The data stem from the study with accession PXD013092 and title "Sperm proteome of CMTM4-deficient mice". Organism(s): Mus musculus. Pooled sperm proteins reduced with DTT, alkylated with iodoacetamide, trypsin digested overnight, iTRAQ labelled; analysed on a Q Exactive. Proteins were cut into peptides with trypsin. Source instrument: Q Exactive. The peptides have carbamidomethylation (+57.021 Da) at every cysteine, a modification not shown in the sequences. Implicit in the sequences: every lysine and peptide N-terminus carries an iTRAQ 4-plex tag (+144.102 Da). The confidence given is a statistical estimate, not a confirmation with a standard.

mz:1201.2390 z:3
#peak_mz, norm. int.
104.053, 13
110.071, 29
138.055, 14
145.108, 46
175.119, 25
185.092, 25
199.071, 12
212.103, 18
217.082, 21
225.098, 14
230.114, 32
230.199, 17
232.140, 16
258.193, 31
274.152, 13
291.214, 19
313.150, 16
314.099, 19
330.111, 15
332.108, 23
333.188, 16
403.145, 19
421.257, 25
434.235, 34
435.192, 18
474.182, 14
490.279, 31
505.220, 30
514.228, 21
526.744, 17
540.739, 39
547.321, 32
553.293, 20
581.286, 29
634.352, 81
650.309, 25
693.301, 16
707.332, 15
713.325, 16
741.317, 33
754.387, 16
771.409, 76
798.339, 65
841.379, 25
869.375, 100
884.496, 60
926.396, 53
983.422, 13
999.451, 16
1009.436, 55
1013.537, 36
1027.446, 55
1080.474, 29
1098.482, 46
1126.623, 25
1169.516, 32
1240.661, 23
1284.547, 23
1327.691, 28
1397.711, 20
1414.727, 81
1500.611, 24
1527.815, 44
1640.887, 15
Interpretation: IYCCGAGTAADTDMTTQLISSNLELHSLTTGR, 0.99
Modifications: only the fixed ones
Molecular formula: C146[13C]3H245N42[15N]O54S3
Precursor mass error: -0.8 ppm
Explained intensity: 82%
Protein match: Proteasome subunit beta type-7 (Psmb7, P70195)
Protein positions: 84-115
Protein's organism: Mus musculus
Order taken from the database: T12-D13, M14-Q17
Identified fragments: {"175.119": "y1", "232.140": "y2", "333.188": "y3", "434.235": "y4", "547.321": "y5", "634.352": "y6", "771.409": "y7", "884.496": "y8", "1013.537": "y9", "1126.623": "y10", "1240.661": "y11", "1327.691": "y12", "1414.727": "y13", "1527.815": "y14", "1640.887": "y15", "258.193": "b1", "421.257": "b2", "581.286": "b3", "741.317": "b4", "798.339": "b5", "869.375": "b6", "926.396": "b7", "1027.446": "b8", "1098.482": "b9", "1169.516": "b10", "1284.547": "b11", "1500.611": "b13", "754.387": "y7-NH3", "1397.711": "y13-NH3", "1009.436": "b8-H2O", "1080.474": "b9-H2O", "230.199": "a1", "553.293": "a3", "713.325": "a4", "841.379": "a6", "999.451": "a8", "199.071": "DT-H2O internal", "212.103": "TQ-H2O internal", "217.082": "DT internal", "225.098": "HS internal", "230.114": "TQ internal", "314.099": "DTD-H2O internal", "332.108": "DTD internal", "403.145": "ADTD internal", "104.053": "M immonium", "110.071": "H immonium", "145.108": "intact tag"}